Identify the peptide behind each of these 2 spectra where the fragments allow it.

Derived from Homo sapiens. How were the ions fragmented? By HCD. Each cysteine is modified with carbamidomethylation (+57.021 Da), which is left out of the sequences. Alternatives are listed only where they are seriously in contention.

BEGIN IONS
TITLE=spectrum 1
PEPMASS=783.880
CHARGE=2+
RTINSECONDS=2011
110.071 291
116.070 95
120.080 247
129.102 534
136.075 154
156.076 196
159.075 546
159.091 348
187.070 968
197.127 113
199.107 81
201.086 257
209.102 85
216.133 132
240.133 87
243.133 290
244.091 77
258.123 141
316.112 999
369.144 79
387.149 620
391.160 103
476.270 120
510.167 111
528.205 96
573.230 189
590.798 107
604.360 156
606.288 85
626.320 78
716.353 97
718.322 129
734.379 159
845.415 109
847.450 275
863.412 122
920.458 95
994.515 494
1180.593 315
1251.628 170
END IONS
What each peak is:
y4	476.270
y5	604.360
y7	847.450
y8	994.515
y9	1180.593
y9²⁺	590.798
y10	1251.628
y10²⁺	626.320
b2	187.070
b3	316.112
b4	387.149
b5	573.230
b12²⁺	718.322
y2-H2O	243.133
b4-H2O	369.144
a2	159.075
internal-AE	201.086
internal-KS	216.133
internal-NE	244.091
internal-AW	258.123
internal-FNE	391.160
Imm-F	120.080
Imm-W	159.091
Ranking: {"DAEAWFNEKSKEL": "probable, 90%"}

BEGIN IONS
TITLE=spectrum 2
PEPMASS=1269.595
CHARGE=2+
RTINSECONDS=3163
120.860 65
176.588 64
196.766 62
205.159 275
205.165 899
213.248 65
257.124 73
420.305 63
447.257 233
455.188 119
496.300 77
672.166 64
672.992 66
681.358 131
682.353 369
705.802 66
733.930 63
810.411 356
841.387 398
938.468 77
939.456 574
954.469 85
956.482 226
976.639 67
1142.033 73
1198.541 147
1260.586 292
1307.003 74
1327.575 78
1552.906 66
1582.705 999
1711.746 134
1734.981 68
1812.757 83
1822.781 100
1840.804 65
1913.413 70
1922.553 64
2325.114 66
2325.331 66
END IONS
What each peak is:
y5	447.257
y7	681.358
y8	841.387
y9	954.469
y11	1198.541
y12	1327.575
y15	1582.705
y16	1711.746
y17	1840.804
y17-H2O	1822.781
Ranking: {"DQVKVKQ(deam)EPGTEDEICSFSGGVK": "uncertain, 50%", "DQVKVKQEPGTEDEICSFSGGVK via the M+1 peak": "outside chance, 20%", "DQ(deam)VKVKQEPGTEDEICSFSGGVK": "outside chance, 20%"}